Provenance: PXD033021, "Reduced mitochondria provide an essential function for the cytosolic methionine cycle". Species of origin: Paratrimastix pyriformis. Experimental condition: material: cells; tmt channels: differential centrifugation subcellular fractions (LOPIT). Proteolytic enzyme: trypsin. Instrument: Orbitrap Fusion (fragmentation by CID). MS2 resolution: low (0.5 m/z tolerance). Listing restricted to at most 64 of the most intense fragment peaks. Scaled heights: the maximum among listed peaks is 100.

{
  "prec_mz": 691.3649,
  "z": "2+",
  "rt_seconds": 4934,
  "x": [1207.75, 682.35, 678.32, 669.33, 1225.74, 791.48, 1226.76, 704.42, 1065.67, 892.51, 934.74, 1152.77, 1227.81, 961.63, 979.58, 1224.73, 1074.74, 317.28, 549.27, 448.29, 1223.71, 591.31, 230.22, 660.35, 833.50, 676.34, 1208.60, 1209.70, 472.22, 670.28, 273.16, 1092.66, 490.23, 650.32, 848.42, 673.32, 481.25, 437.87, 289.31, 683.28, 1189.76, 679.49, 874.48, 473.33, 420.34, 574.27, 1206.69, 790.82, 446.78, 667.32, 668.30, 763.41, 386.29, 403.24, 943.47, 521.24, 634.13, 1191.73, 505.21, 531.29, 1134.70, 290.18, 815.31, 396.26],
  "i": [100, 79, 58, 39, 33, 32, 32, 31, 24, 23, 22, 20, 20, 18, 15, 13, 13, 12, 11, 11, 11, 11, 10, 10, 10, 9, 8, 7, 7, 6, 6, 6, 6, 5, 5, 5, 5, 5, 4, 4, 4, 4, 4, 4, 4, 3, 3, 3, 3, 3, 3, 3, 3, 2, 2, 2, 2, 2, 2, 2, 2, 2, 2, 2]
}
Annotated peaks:
y2: 290.18
y3: 403.24
y4: 490.23
y5: 591.31
y6: 704.42
y7: 833.50
y9: 1065.67
b1: 317.28
b2: 448.29
b3: 549.27
b4: 678.32
b5: 791.48
b6: 892.51
b7: 979.58
b8: 1092.66
b9: 1207.75
y2-NH3: 273.16
y3-NH3: 386.29
y4-H2O: 472.22
y5-NH3: 574.27
b3-H2O: 531.29
b4-H2O: 660.35
b6-H2O: 874.48
b7-H2O: 961.63
b8-H2O: 1074.74
b9-H2O: 1189.76
a1: 289.31
a2: 420.34
a4: 650.32
a5: 763.41
parent-H2O²⁺: 682.35
b4 isotope: 679.49
b9 isotope: 1208.60
Proposed peptide: (tmt)-SMTEITSIDR
Reliability: 0.99
Molecular formula: C54[13C]4H101N14[15N]O21S
Error: +2.2 ppm
Explained intensity: 65%
Cleavages seen: 9 of 9
Species: Paratrimastix pyriformis
Precursor neutral mass: 1380.715 Da
Order not fixed by the main ion series: none